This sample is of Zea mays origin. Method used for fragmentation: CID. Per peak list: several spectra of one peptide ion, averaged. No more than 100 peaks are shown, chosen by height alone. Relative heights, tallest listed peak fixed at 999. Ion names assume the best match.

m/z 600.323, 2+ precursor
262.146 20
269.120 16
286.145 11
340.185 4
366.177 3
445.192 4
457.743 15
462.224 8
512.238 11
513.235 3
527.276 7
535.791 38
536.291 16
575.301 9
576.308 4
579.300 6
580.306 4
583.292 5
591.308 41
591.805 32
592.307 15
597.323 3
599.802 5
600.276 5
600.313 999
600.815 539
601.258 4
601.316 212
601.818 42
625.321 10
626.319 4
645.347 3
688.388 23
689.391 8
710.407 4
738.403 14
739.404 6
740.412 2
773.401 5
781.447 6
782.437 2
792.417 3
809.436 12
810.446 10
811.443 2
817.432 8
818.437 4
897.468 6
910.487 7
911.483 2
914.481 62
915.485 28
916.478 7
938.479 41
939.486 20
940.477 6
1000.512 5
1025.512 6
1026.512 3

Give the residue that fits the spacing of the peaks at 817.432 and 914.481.
It works out to 97.049, which fits proline (P) (residue mass 97.053).

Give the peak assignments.
m/z 262.146: y2
m/z 462.224: y4
m/z 575.301: y5
m/z 688.388: y6
m/z 817.432: y7
m/z 914.481: y8
m/z 457.743: y8++
m/z 535.791: y9++
m/z 286.145: b2
m/z 512.238: b4
m/z 625.321: b5
m/z 738.403: b6
m/z 809.436: b7
m/z 938.479: b8
m/z 1025.512: b9
m/z 445.192: y4-NH3
m/z 527.276: y9-NH3++
m/z 269.120: b2-NH3
m/z 792.417: b7-NH3
m/z 597.323: a5
m/z 710.407: a6
m/z 781.447: a7
m/z 910.487: a8
m/z 591.308: prec-H2O++
m/z 600.313: prec++
m/z 340.185: internal PEL
m/z 513.235: b4 isotope
m/z 536.291: y9++ isotope
m/z 576.308: y5 isotope
m/z 591.805: prec-H2O++ isotope
m/z 592.307: prec-H2O++ 2nd isotope
m/z 600.815: prec++ isotope
m/z 601.316: prec++ 2nd isotope
m/z 601.818: prec++ 3rd isotope
m/z 626.319: b5 isotope
m/z 689.391: y6 isotope
m/z 739.404: b6 isotope
m/z 740.412: b6 2nd isotope
m/z 810.446: b7 isotope
m/z 811.443: b7 2nd isotope
m/z 818.437: y7 isotope
m/z 911.483: a8 isotope
m/z 915.485: y8 isotope
m/z 916.478: y8 2nd isotope
m/z 939.486: b8 isotope
m/z 940.477: b8 2nd isotope
m/z 1026.512: b9 isotope

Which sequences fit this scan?
ERPELLAESR (0.99)